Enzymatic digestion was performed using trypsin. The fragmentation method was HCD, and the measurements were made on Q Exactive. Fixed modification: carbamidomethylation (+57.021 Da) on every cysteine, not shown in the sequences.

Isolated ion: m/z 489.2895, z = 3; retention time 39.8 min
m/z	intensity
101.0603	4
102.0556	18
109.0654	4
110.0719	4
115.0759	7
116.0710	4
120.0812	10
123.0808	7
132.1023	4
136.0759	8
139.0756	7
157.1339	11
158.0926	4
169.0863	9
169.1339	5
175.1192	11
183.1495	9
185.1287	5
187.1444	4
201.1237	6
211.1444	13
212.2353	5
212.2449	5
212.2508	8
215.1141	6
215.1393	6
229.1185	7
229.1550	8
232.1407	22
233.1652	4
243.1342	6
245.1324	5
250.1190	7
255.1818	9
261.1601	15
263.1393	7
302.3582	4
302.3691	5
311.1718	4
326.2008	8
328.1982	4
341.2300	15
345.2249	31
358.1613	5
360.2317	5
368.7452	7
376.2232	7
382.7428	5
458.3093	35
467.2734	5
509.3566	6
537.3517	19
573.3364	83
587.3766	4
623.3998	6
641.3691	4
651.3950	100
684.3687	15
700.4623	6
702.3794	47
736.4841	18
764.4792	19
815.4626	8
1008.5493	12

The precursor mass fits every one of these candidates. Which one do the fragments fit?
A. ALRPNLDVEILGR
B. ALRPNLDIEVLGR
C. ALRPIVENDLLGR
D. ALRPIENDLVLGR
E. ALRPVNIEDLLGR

E fits best. Match counts for b and y ions: 8 for A, 7 for B, 9 for C, 6 for D and 16 for E.

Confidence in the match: almost certain
Peak identities: {"y1": 175.1192, "y2": 232.1407, "y3": 345.2249, "y4": 458.3093, "y5": 573.3364, "y6": 702.3794, "y7": 815.4626, "y11²⁺": 641.3691, "b2": 185.1287, "b3": 341.2300, "b5": 537.3517, "b6": 651.3950, "b6²⁺": 326.2008, "b7": 764.4792, "b7²⁺": 382.7428, "b9": 1008.5493, "y1-NH3": 158.0926, "y2-NH3": 215.1141, "y3-NH3": 328.1982, "y6-H2O": 684.3687, "a2": 157.1339, "a5": 509.3566, "a6": 623.3998, "a7": 736.4841, "internal-DL-CO": 201.1237, "internal-IE-CO": 215.1393, "internal-DL": 229.1185, "internal-IE": 243.1342, "internal-PVN": 311.1718, "internal-IED": 358.1613, "internal-RPVN": 467.2734, "Imm-E": 102.0556}